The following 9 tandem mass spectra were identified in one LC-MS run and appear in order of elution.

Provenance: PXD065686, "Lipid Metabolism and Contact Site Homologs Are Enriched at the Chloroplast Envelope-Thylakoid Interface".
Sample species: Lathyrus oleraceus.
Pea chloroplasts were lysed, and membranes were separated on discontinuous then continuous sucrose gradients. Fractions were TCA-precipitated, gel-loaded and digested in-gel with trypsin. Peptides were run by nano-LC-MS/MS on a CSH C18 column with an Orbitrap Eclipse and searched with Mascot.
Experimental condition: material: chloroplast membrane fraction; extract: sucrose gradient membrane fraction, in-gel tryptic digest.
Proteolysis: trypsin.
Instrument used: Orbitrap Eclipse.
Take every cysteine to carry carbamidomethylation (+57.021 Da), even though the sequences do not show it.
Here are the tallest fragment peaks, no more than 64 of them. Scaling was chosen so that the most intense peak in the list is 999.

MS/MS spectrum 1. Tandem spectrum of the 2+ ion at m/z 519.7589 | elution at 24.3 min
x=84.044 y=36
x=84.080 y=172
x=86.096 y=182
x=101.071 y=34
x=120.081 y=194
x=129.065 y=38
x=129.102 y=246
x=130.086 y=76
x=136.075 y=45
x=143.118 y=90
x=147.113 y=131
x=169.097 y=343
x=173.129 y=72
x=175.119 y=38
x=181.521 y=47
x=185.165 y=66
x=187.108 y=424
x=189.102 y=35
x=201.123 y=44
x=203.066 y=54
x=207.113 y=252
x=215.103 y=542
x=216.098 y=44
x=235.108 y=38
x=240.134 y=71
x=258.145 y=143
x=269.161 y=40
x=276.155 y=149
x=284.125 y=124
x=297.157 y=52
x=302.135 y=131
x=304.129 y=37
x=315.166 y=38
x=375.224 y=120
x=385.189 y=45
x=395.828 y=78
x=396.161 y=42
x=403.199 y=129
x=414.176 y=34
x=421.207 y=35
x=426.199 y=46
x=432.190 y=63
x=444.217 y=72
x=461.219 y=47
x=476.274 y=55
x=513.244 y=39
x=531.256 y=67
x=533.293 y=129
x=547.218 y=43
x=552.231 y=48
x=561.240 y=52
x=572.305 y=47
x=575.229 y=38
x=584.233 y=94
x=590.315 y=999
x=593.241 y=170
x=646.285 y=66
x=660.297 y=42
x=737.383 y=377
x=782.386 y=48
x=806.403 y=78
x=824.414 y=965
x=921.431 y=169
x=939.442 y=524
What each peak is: 147.113 (y(1)); 276.155 (y(2)); 375.224 (y(3)); 476.274 (y(4)); 533.293 (y(5)); 590.315 (y(6)); 737.383 (y(7)); 824.414 (y(8)); 939.442 (y(9)); 215.103 (b(2)); 302.135 (b(3)); 129.102 (y(1)-H2O); 130.086 (y(1)-NH3); 258.145 (y(2)-H2O); 572.305 (y(6)-H2O); 806.403 (y(8)-H2O); 921.431 (y(9)-H2O); 461.219 (y(9)-H2O 2+); 284.125 (b(3)-H2O); 646.285 (b(7)-H2O); 187.108 (a(2)); 173.129 (int TV-CO); 201.123 (int TV); 203.066 (int DS); 207.113 (int SF-CO); 216.098 (int GGT); 235.108 (int SF); 315.166 (int GGTV); 84.044 (imm(E-H2O)); 84.080 (imm(K-NH3)); 120.081 (imm(F))
Sequence: VDSFGGTVEK
Reliability: 99%

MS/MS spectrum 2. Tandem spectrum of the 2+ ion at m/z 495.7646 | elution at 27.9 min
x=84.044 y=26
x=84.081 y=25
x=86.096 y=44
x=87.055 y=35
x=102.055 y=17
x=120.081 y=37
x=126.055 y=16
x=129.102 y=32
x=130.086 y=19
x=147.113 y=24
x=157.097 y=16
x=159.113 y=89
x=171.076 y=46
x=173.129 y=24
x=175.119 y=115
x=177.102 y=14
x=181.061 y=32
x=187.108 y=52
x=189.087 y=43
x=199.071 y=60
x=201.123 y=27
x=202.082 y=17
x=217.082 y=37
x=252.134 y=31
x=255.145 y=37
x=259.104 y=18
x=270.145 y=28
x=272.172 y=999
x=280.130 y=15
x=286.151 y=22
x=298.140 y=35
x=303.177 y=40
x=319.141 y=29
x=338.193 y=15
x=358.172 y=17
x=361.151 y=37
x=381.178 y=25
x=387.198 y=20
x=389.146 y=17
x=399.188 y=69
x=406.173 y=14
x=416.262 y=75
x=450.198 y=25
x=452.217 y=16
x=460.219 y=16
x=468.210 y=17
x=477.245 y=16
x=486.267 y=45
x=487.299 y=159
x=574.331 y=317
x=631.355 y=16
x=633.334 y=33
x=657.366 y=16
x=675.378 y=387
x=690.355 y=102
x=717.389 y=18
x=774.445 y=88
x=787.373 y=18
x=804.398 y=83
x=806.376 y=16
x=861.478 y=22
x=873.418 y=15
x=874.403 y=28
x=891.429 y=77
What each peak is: 175.119 (y(1)); 303.177 (y(2)); 416.262 (y(3)); 487.299 (y(4)); 574.331 (y(5)); 675.378 (y(6)); 338.193 (y(6) 2+); 774.445 (y(7)); 861.478 (y(8)); 217.082 (b(2)); 286.151 (y(2)-NH3); 657.366 (y(6)-H2O); 199.071 (b(2)-H2O); 298.140 (b(3)-H2O); 399.188 (b(4)-H2O); 102.055 (a(1)); 189.087 (a(2)); 84.044 (imm(E-H2O)); 86.096 (imm(L/I))
Sequence: ESVTSALQR
Reliability: 99%

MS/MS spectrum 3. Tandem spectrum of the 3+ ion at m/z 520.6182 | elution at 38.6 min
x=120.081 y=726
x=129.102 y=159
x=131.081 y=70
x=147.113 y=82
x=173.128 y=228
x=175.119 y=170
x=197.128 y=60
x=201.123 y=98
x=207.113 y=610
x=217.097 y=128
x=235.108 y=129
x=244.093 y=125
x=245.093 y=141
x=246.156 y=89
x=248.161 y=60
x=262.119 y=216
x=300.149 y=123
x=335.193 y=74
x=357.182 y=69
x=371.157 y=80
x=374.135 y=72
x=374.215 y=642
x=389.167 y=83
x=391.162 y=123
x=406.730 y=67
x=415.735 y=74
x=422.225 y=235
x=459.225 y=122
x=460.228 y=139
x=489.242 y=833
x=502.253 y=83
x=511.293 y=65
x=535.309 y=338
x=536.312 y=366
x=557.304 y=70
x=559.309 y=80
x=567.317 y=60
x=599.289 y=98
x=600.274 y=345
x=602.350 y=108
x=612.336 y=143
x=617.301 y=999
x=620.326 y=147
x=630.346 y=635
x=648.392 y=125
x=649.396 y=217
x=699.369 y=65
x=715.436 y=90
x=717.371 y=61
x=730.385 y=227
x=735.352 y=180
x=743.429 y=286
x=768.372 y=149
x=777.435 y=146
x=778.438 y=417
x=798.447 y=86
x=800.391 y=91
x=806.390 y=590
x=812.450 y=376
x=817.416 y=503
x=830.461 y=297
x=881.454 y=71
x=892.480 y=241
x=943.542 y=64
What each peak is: 175.119 (y(1)); 246.156 (y(2)); 374.215 (y(4)); 489.242 (y(5)); 617.301 (y(6)); 730.385 (y(7)); 817.416 (y(8)); 559.309 (b(5)); 630.346 (b(6)); 743.429 (b(7)); 830.461 (b(8)); 415.735 (b(8) 2+); 943.542 (b(9)); 536.312 (b(10) 2+); 599.289 (y(6)-H2O); 600.274 (y(6)-NH3); 300.149 (y(6)-H2O 2+); 800.391 (y(8)-NH3); 612.336 (b(6)-H2O); 812.450 (b(8)-H2O); 406.730 (b(8)-H2O 2+); 602.350 (a(6)); 715.436 (a(7)); 173.128 (int IS-CO); 201.123 (int IS); 244.093 (int QD); 389.167 (int SETA)
Sequence: KISETAISLQDGAAR
Reliability: 99%
Apparently also in the isolation window: FNEIISSTK (2+), giving 147.113 (y(1)); 248.161 (y(2)); 262.119 (b(2)); 335.193 (y(3)); 391.162 (b(3)); 422.225 (y(4)); 535.309 (y(5)); 648.392 (y(6)); 777.435 (y(7))

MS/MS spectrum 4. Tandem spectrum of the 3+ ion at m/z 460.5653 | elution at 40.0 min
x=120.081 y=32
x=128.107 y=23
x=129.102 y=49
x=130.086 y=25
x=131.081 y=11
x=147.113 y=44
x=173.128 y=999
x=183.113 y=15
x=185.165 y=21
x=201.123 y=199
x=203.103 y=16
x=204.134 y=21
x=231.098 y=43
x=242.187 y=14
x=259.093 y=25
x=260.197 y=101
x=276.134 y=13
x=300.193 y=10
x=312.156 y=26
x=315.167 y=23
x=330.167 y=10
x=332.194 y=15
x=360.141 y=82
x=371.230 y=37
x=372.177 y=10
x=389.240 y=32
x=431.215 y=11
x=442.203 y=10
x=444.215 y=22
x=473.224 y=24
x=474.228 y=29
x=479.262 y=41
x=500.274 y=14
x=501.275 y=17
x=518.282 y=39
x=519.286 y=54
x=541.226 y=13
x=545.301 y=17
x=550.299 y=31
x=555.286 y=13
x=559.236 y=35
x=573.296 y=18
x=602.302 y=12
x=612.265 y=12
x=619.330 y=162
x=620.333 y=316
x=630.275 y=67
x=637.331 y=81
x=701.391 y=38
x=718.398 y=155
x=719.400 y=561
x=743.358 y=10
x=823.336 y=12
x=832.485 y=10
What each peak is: 147.113 (y(1)); 204.134 (y(2)); 332.194 (y(3)); 479.262 (y(4)); 550.299 (y(5)); 637.331 (y(6)); 559.236 (b(5)); 630.275 (b(6)); 743.358 (b(7)); 129.102 (y(1)-H2O); 130.086 (y(1)-NH3); 315.167 (y(3)-NH3); 312.156 (b(3)-NH3); 541.226 (b(5)-H2O); 612.265 (b(6)-H2O); 120.081 (imm(F))
Sequence: KEADDALSAFQGK
Reliability: 99%
Apparently also in the isolation window: SLVTEEIK (2+), giving 201.123 (b(2)); 260.197 (y(2)); 300.193 (b(3)); 389.240 (y(3)); 518.282 (y(4)); 619.330 (y(5)); 718.398 (y(6))

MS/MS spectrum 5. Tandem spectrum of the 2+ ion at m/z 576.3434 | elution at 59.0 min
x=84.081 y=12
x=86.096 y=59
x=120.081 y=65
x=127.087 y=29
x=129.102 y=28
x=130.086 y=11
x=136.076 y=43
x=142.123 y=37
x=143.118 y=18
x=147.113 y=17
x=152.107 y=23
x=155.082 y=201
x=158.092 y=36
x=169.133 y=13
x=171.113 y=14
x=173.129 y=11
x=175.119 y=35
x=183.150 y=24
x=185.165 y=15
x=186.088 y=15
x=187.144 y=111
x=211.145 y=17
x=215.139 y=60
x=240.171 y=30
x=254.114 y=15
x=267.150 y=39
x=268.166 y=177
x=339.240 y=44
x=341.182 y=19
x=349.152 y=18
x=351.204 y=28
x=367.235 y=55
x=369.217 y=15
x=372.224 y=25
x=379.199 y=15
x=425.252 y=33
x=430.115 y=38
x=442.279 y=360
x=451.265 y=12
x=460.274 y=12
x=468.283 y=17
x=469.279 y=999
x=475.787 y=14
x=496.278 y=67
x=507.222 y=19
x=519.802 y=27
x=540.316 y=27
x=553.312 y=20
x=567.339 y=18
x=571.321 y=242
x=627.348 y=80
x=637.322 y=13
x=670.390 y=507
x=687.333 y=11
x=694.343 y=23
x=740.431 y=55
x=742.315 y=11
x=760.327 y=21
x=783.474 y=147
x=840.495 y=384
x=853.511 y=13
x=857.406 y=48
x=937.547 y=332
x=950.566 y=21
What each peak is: 175.119 (y(1)); 442.279 (y(4)); 571.321 (y(5)); 670.390 (y(6)); 783.474 (y(7)); 840.495 (y(8)); 937.547 (y(9)); 469.279 (y(9) 2+); 519.802 (y(10) 2+); 215.139 (b(2)); 369.217 (b(4)); 158.092 (y(1)-NH3); 425.252 (y(4)-NH3); 553.312 (y(5)-H2O); 460.274 (y(9)-H2O 2+); 351.204 (b(4)-H2O); 187.144 (a(2)); 567.339 (prec-H2O 2+); 127.087 (int PG-CO); 143.118 (int GI-CO); 155.082 (int PG); 171.113 (int GI); 268.166 (int PGI); 367.235 (int PGIV); 496.278 (int PGIVE); 86.096 (imm(L/I))
Sequence: LTPGIVEPGLR
Reliability: 99%
Apparently also in the isolation window: NAYGTPSSPLLSAPPQK (3+), giving 147.113 (y(1)); 186.088 (b(2)); 349.152 (b(3)); 372.224 (y(3)); 507.222 (b(5)); 540.316 (y(5)); 627.348 (y(6)); 740.431 (y(7)); 853.511 (y(8)); 950.566 (y(9))

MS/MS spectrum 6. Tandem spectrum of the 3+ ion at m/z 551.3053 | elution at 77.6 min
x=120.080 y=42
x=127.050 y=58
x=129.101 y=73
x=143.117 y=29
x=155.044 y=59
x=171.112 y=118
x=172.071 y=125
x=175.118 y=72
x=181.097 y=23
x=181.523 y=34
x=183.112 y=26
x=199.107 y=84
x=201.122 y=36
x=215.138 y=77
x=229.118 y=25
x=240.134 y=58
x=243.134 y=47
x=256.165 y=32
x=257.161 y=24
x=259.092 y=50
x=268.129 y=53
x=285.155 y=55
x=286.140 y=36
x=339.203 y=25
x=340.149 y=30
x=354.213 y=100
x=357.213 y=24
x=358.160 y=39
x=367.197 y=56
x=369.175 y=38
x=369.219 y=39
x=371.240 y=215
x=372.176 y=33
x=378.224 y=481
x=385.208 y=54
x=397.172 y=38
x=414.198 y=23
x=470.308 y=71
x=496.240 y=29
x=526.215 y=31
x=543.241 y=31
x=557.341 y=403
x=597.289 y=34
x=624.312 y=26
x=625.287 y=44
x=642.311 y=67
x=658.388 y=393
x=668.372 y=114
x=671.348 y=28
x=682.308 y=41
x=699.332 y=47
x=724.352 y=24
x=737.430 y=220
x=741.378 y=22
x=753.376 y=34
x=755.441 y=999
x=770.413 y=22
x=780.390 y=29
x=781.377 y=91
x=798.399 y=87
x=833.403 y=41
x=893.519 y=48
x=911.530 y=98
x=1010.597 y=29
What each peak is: 175.118 (y(1)); 371.240 (y(3)); 470.308 (y(4)); 557.341 (y(5)); 658.388 (y(6)); 755.441 (y(7)); 378.224 (y(7) 2+); 911.530 (y(9)); 1010.597 (y(10)); 172.071 (b(2)); 285.155 (b(3)); 414.198 (b(4)); 543.241 (b(5)); 642.311 (b(6)); 741.378 (b(7)); 798.399 (b(8)); 354.213 (y(3)-NH3); 737.430 (y(7)-H2O); 369.219 (y(7)-H2O 2+); 893.519 (y(9)-H2O); 155.044 (b(2)-NH3); 268.129 (b(3)-NH3); 397.172 (b(4)-NH3); 526.215 (b(5)-NH3); 625.287 (b(6)-NH3); 724.352 (b(7)-NH3); 780.390 (b(8)-H2O); 781.377 (b(8)-NH3); 257.161 (a(3)); 171.112 (int PT-CO); 181.097 (int PT-H2O); 199.107 (int PT); 201.122 (int EV-CO); 215.138 (int LE-CO); 229.118 (int EV); 243.134 (int LE); 256.165 (int VVG); 259.092 (int EE); 286.140 (int PTS); 340.149 (int EEV-H2O); 358.160 (int EEV); 372.176 (int LEE); 385.208 (int EVVG)
Sequence: GNLEEVVGVPTSVPVR
Reliability: 99%

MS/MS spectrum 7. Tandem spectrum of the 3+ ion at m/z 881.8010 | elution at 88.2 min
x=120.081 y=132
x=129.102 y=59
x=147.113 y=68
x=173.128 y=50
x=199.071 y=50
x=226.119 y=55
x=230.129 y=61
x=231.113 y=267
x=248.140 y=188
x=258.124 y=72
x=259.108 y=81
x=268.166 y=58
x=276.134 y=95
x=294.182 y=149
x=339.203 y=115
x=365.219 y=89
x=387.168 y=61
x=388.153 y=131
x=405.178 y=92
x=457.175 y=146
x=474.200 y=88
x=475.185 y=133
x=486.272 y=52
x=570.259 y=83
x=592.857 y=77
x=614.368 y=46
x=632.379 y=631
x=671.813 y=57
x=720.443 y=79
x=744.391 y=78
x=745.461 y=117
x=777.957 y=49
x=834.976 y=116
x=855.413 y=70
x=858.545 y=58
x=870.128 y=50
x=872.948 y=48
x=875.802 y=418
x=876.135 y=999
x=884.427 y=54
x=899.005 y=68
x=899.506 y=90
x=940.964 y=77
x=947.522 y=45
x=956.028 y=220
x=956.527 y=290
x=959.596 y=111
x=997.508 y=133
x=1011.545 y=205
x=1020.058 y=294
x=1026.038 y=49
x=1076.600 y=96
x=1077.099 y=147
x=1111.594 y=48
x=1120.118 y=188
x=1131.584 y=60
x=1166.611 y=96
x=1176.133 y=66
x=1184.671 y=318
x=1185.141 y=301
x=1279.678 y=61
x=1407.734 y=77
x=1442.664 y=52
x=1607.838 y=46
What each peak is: 147.113 (y(1)); 294.182 (y(2)); 365.219 (y(3)); 268.166 (y(5) 2+); 632.379 (y(6)); 745.461 (y(7)); 858.545 (y(8)); 959.596 (y(9)); 592.857 (y(11) 2+); 720.443 (y(13) 2+); 777.957 (y(14) 2+); 834.976 (y(15) 2+); 899.005 (y(16) 2+); 956.028 (y(17) 2+); 1020.058 (y(18) 2+); 1076.600 (y(19) 2+); 1120.118 (y(20) 2+); 276.134 (b(2)); 405.178 (b(3)); 129.102 (y(1)-H2O); 947.522 (y(17)-NH3 2+); 1011.545 (y(18)-NH3 2+); 1111.594 (y(20)-NH3 2+); 1176.133 (y(21)-NH3 2+); 258.124 (b(2)-H2O); 259.108 (b(2)-NH3); 387.168 (b(3)-H2O); 388.153 (b(3)-NH3); 474.200 (b(4)-H2O); 475.185 (b(4)-NH3); 671.813 (b(11)-H2O 2+); 1442.664 (b(12)-NH3); 884.427 (b(15)-H2O 2+); 940.964 (b(16)-H2O 2+); 997.508 (b(17)-H2O 2+); 1131.584 (b(20)-NH3 2+); 1166.611 (b(21)-H2O 2+); 248.140 (a(2)); 875.802 (prec-H2O 3+); 876.135 (prec-NH3 3+); 226.119 (int PQ); 339.203 (int PGLA); 486.272 (int PGLAF); 120.081 (imm(F)); 899.506 (y(16) 2+ iso1); 956.527 (y(17) 2+ iso1); 1077.099 (y(19) 2+ iso1)
Sequence: QFESIQNQNDRVPQTLLPGLAFK
Reliability: 99%

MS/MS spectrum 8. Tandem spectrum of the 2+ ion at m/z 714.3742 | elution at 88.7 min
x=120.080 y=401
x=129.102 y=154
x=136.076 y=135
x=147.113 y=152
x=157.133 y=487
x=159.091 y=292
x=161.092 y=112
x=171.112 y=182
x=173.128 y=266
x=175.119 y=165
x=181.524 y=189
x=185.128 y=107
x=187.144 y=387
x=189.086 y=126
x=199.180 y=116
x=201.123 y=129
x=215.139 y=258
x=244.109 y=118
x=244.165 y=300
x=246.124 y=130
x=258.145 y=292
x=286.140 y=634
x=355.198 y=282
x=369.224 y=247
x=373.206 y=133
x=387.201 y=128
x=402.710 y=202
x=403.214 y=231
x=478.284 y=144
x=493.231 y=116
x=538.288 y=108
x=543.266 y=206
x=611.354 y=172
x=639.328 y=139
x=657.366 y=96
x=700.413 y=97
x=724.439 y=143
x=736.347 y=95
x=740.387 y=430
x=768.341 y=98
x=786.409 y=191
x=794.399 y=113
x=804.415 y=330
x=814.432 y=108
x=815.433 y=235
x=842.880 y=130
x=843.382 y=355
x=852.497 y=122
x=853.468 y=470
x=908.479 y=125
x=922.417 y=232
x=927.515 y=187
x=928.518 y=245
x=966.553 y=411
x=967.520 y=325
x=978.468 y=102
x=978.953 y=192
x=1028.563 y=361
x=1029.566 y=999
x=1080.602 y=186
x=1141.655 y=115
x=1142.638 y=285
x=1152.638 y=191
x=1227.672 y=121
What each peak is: 147.113 (y(1)); 538.288 (y(4)); 639.328 (y(5)); 740.387 (y(6)); 853.468 (y(7)); 966.553 (y(8)); 1152.638 (y(9)); 189.086 (b(2)); 129.102 (y(1)-H2O); 161.092 (a(2)); 136.076 (imm(Y)); 159.091 (imm(W))
Sequence: TSSWLITTYLDK
Reliability: 99%

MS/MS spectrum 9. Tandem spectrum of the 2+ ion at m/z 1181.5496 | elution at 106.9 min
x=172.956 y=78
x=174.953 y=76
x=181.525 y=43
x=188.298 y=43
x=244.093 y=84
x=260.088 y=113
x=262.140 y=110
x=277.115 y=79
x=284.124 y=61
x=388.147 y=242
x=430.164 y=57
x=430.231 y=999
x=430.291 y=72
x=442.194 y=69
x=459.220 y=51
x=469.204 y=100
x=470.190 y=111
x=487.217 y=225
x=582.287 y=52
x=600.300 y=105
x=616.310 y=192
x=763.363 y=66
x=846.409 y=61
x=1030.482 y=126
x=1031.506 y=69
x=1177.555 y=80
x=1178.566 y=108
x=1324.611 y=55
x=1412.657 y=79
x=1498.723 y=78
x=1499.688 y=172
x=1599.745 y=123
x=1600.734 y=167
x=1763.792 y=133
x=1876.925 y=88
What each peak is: 262.140 (y(2)); 430.231 (y(4)); 616.310 (y(5)); 1030.482 (y(9)); 1177.555 (y(10)); 1599.745 (y(14)); 260.088 (b(3)); 388.147 (b(4)); 487.217 (b(5)); 600.300 (b(6)); 763.363 (b(7)); 469.204 (b(5)-H2O); 470.190 (b(5)-NH3); 582.287 (b(6)-H2O); 846.409 (b(8)-H2O); 459.220 (a(5)); 244.093 (int DQ); 284.124 (int PAD); 1178.566 (y(10) iso1); 1600.734 (y(14) iso1)
Sequence: SGDQVLYTSSFFGDELWPADK
Reliability: 99%